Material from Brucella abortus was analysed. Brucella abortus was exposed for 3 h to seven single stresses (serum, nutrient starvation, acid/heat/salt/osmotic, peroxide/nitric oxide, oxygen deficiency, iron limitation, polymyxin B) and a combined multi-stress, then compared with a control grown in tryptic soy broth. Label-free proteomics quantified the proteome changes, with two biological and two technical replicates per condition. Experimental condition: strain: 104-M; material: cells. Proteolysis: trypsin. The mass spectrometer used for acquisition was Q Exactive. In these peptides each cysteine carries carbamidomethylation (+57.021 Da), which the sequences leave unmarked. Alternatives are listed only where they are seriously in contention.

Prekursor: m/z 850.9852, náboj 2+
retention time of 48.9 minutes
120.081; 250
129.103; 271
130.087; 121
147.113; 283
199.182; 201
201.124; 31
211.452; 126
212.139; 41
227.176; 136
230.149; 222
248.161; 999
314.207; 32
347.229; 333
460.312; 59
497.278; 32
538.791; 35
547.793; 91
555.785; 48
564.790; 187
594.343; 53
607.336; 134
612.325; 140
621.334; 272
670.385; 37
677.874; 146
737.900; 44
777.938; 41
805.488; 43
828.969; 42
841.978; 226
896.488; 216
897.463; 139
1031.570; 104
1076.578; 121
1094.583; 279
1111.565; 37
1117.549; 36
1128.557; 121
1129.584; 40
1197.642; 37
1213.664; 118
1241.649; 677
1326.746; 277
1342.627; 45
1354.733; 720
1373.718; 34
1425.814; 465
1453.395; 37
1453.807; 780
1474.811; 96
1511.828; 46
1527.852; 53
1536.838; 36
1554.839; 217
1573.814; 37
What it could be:
1. LLTGERPEPTFLVTK (0.99)
Precursor mass error: +2.9 ppm
Protein match: Response regulator (BruAb1_1644, Q57BM0)
Residues: 225-239
Residues the ladder does not order: G4-E5, P7-E8
Assignments: 120.081 -> imm F; 129.103 -> y1-H2O+; 130.087 -> y1-NH3+; 147.113 -> y1+; 199.182 -> a2+; 201.124 -> VT internal; 227.176 -> b2+; 230.149 -> y2-H2O+; 248.161 -> y2+; 314.207 -> LVT internal; 347.229 -> y3+; 460.312 -> y4+; 497.278 -> b9++; 538.791 -> b10-H2O++; 547.793 -> b10++; 594.343 -> y10++; 612.325 -> b11-H2O++; 621.334 -> b11++; 670.385 -> b6+; 677.874 -> b12++; 737.900 -> y13++; 777.938 -> b14++; 805.488 -> y7+; 841.978 -> precursor-H2O++; 896.488 -> b8+; 1031.570 -> y9+; 1076.578 -> b10-H2O+; 1094.583 -> b10+; 1213.664 -> a11+; 1241.649 -> b11+; 1326.746 -> a12+; 1354.733 -> b12+; 1373.718 -> y12+; 1425.814 -> a13+; 1453.807 -> b13+; 1474.811 -> y13+; 1536.838 -> b14-H2O+; 1554.839 -> b14+